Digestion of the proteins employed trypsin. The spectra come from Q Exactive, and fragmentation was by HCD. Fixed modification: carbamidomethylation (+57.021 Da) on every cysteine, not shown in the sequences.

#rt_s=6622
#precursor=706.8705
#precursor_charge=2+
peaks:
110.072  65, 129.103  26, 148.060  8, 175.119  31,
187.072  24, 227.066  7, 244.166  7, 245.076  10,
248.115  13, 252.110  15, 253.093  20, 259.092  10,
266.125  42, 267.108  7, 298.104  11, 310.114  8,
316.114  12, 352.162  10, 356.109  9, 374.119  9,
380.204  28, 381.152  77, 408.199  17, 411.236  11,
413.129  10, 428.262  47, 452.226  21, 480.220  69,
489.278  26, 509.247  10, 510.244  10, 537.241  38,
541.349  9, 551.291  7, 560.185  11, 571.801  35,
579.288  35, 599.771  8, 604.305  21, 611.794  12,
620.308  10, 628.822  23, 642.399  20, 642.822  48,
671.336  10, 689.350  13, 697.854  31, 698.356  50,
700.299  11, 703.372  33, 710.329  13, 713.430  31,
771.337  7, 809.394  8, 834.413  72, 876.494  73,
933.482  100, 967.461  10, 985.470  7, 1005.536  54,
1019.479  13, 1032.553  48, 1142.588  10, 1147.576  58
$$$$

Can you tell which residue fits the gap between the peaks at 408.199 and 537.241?
Gap 129.042: glutamate (E), residue mass 129.043.

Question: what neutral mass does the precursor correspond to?
The value is 1411.726 Da, the product of (m/z − 1.00728) and 2.

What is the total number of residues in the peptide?
Residue count: 13.

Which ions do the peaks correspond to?
175.119 y(1)
428.262 y(4)
541.349 y(5)
642.399 y(6)
713.430 y(7)
876.494 y(8)
1005.536 y(9)
1142.588 y(10)
571.801 y(10)^2+
628.822 y(11)^2+
408.199 b(4)
537.241 b(5)
700.299 b(6)
771.337 b(7)
985.470 b(9)
411.236 y(4)-17
620.308 y(11)-17^2+
967.461 b(9)-18
129.103 a(2)
380.204 a(4)
509.247 a(5)
697.854 prec-18^2+
698.356 prec-17^2+
381.152 NHE internal
480.220 VNHE internal
110.072 immonium H

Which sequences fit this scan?
GVNHEYATIPGVR
Estimated probability: 99%

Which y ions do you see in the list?
y1, y4, y5, y6, y7, y8, y9, y10 and y11.

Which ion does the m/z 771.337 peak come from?
What appears at m/z 771.337 is b(7), namely the first 7 residues (GVNHEYA), charge 1+.

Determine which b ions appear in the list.
b4, b5, b6, b7 and b9.